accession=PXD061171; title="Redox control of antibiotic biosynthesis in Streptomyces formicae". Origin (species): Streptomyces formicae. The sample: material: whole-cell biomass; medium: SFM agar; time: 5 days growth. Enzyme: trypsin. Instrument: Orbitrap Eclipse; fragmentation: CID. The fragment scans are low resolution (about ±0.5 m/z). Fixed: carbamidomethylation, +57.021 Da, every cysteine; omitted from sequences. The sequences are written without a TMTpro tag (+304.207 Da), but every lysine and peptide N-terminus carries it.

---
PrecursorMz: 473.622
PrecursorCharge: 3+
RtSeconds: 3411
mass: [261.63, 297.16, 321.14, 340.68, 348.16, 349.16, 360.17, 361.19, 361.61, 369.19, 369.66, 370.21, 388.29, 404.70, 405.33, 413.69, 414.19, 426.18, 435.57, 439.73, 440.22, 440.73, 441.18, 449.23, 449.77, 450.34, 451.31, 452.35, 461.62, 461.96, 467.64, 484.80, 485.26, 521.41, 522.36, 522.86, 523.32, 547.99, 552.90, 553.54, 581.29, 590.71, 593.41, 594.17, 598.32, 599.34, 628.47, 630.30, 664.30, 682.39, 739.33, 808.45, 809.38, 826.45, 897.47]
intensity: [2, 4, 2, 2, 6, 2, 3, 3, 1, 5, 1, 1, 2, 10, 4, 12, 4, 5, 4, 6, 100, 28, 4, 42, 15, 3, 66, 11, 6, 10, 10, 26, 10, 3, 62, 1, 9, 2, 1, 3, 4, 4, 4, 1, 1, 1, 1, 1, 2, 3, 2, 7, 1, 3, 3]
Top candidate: YLTGSAAK (0.99)
Modifications: only the fixed ones | Elemental formula: C52[13C]14H109N11[15N]4O18 | Calculated mass: 1417.8426 Da | Cleavages seen: 6 of 7 | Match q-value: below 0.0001 | From protein: phosphoserine phosphatase (KY5_1405c, A0A291Q4J3) | Neutral mass: 1417.844 Da
Marked peaks:
451.31: y1 +K
522.36: y2 +A
593.41: y3 +A
369.19: y5^2 +GS
581.29: b2 +YL
682.39: b3 +T
739.33: b4 +G
826.45: b5 +S
413.69: b5^2
897.47: b6 +A
449.23: b6^2
484.80: b7^2 +A
808.45: b5-H2O
404.70: b5-H2O^2
440.22: a1
440.73: b6-H2O^2 or b6-NH3^2
452.35: y1+i
809.38: b5-H2O+i